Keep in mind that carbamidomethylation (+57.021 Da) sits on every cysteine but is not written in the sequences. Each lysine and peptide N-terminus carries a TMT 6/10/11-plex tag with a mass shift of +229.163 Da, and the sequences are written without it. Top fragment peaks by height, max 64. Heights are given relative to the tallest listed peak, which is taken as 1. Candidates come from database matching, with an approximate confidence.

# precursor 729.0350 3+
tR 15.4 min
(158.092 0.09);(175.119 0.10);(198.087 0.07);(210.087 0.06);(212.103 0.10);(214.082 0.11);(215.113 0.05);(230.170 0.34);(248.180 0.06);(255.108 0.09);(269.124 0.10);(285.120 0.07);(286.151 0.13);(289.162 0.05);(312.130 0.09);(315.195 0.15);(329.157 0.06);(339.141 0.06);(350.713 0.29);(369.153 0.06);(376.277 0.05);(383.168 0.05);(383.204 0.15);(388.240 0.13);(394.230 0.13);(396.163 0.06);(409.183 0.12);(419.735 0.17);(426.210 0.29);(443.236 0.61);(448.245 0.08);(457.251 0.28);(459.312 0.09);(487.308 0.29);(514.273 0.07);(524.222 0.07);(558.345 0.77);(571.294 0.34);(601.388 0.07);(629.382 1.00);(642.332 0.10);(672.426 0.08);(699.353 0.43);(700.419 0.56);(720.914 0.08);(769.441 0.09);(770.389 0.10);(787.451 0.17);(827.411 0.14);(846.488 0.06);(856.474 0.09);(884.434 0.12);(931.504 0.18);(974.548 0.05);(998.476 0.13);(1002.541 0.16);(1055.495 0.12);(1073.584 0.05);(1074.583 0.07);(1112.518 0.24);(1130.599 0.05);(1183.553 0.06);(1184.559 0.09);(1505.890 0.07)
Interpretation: GTVAAASSGAAGGGGGGAGAGAPGGGR
ID confidence: very strong, 99%
Chemical formula: C84[13C]4H146N31[15N]O33; Cleavages seen: 21 of 26; Measured neutral mass: 2184.083 Da; Residues the ladder does not order: G1-T2, S8-G9, P23-G24
Matched peaks:
175.119 → y1 +R
289.162 → y3 +GG
443.236 → y5 +PG
514.273 → y6 +A
571.294 → y7 +G
286.151 → y7++
642.332 → y8 +A
699.353 → y9 +G
770.389 → y10 +A
827.411 → y11 +G
884.434 → y12 +G
998.476 → y14 +GG
1055.495 → y15 +G
1112.518 → y16 +G
1183.553 → y17 +A
388.240 → b2 +GT
487.308 → b3 +V
558.345 → b4 +A
629.382 → b5 +A
700.419 → b6 +A
787.451 → b7 +S
931.504 → b9 +SG
1002.541 → b10 +A
1073.584 → b11 +A
1130.599 → b12 +G
158.092 → y1-NH3
215.113 → y2-NH3
329.157 → y4-NH3
426.210 → y5-NH3
769.441 → b7-H2O
856.474 → b8-H2O
459.312 → a3
601.388 → a5
672.426 → a6
974.548 → a10
212.103 → int PGG
269.124 → int PGGG
230.170 → tag ion

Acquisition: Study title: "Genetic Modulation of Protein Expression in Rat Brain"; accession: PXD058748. Origin (species): Rattus norvegicus. The proteins underwent trypsin digestion. Mass spectrometer Orbitrap Fusion, fragmentation HCD.